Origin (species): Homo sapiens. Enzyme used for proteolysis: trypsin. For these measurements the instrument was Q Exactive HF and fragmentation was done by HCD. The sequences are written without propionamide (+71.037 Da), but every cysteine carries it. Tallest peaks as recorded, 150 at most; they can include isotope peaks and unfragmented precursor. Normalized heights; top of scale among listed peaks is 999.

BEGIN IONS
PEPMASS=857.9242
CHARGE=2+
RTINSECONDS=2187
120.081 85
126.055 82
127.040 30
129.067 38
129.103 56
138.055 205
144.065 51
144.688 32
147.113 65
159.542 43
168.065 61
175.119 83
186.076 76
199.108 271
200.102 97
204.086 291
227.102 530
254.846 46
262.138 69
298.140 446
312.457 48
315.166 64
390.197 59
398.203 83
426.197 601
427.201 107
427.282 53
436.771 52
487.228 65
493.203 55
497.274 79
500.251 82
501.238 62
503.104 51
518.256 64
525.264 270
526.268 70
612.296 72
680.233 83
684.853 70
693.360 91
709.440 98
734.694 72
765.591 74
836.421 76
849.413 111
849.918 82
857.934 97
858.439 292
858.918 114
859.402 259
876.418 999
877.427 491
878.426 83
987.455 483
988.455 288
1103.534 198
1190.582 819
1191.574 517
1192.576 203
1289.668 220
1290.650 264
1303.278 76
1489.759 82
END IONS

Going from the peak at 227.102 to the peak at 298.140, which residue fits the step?
Difference 71.038, in line with alanine (A) (residue mass 71.037).

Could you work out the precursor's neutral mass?
Taking the proton mass 1.00728 off the m/z and then multiplying by 2 gives 1713.834 Da.

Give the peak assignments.
147.113 [y1], 262.138 [y2], 390.197 [y3], 518.256 [y4], 876.418 [y7], 1103.534 [y9], 1190.582 [y10], 227.102 [b2], 298.140 [b3], 426.197 [b4], 525.264 [b5], 612.296 [b6], 129.103 [y1-H2O], 500.251 [y4-H2O], 987.455 [y8-NH3], 693.360 [b7-H2O], 199.108 [a2], 398.203 [a4], 497.274 [a5], 849.413 [precursor-NH3 2+], 200.102 [internal AQ], 315.166 [internal QVS], 487.228 [internal QPNF], 120.081 [F immonium], 427.201 [b4 M+1], 526.268 [b5 M+1], 849.918 [precursor-NH3 2+ M+1], 877.427 [y7 M+1], 878.426 [y7 M+2], 988.455 [y8-NH3 M+1]

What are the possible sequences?
PEAQVSVQPNFQQDK
Conf.: 99%

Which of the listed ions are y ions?
y1, y2, y3, y4, y7, y9 and y10.

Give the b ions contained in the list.
b2, b3, b4, b5 and b6.

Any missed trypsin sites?
Zero.